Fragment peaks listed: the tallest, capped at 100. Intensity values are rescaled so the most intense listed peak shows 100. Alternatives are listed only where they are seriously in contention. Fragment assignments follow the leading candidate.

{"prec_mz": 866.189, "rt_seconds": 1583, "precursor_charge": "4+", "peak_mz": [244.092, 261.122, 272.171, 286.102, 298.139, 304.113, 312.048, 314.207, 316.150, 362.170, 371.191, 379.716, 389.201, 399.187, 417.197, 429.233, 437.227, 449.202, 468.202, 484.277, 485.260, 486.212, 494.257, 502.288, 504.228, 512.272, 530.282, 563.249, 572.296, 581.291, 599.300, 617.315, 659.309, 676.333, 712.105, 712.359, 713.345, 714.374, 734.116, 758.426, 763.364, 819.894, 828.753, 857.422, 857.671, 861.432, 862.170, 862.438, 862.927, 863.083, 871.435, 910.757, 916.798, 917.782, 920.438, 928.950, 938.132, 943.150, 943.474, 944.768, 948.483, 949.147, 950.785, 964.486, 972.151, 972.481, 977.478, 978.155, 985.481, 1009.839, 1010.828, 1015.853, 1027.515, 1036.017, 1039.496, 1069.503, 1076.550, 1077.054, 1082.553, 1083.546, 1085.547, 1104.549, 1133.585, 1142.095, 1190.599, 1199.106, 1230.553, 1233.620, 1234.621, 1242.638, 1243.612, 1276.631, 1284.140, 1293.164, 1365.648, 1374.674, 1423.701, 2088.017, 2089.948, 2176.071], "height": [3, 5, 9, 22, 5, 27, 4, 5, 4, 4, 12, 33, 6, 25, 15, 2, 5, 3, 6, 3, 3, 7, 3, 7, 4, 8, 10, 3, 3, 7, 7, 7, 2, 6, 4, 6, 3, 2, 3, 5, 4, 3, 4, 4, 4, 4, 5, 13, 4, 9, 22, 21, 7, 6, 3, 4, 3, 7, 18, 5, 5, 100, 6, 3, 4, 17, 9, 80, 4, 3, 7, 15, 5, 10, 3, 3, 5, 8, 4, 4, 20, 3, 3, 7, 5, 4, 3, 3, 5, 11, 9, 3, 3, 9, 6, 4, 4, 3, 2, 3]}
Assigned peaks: 758.426 (y6); 379.716 (y6²⁺); 437.227 (y7²⁺ +D); 871.435 (y15²⁺); 581.291 (y15³⁺); 928.950 (y16²⁺ +D); 985.481 (y17²⁺ +L); 1036.017 (y18²⁺ +T); 1085.547 (y19²⁺ +V); 1142.095 (y20²⁺ +I); 1199.106 (y21²⁺ +N); 1242.638 (y22²⁺ +S); 828.753 (y22³⁺); 1293.164 (y23²⁺ +T); 862.438 (y23³⁺); 1374.674 (y24²⁺ +Y); 916.798 (y24³⁺); 949.147 (y25³⁺ +P); 978.155 (y26³⁺ +S); 1015.853 (y27³⁺ +L); 1082.553 (y29³⁺ +SL); 304.113 (b3 +TDS); 417.197 (b4 +L); 530.282 (b5 +L); 617.315 (b6 +S); 714.374 (b7 +P); 862.927 (y15-NH3²⁺); 920.438 (y16-NH3²⁺); 1027.515 (y18-NH3²⁺); 1076.550 (y19-H2O²⁺); 1077.054 (y19-NH3²⁺); 1133.585 (y20-NH3²⁺); 1190.599 (y21-NH3²⁺); 1233.620 (y22-H2O²⁺); 1284.140 (y23-H2O²⁺); 286.102 (b3-H2O); 399.187 (b4-H2O); 512.272 (b5-H2O); 599.300 (b6-H2O); 389.201 (a4); 502.288 (a5); 261.122 (internal-PY); 298.139 (internal-DSL-H2O); 314.207 (internal-SLL); 316.150 (internal-DSL); 362.170 (internal-PYT); 429.233 (internal-DSLL); 449.202 (internal-SPYT); 563.249 (internal-PYTSN); 676.333 (internal-PYTSNI)
Candidates, best first:
1. TDSLLSPYTSNIVTLDANNNIARDDIREGQR	0.99
PTMs: none; Formula: C144H237N45O54; Matched intensity: 68%; Cleavages seen: 17 of 30; Species: Caulobacter vibrioides; Precursor neutral mass: 3460.727 Da

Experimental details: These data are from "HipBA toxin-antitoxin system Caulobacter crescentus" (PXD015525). Biological source: Caulobacter vibrioides NA1000. Sample conditions: strain: NA1000; material: cells; genotype: wild type; time: exponential phase; medium: PYE; extract: SCX fraction, IMAC phosphopeptide enrichment. Enzyme: trypsin. The mass spectrometer used was Q Exactive, with HCD as the fragmentation method.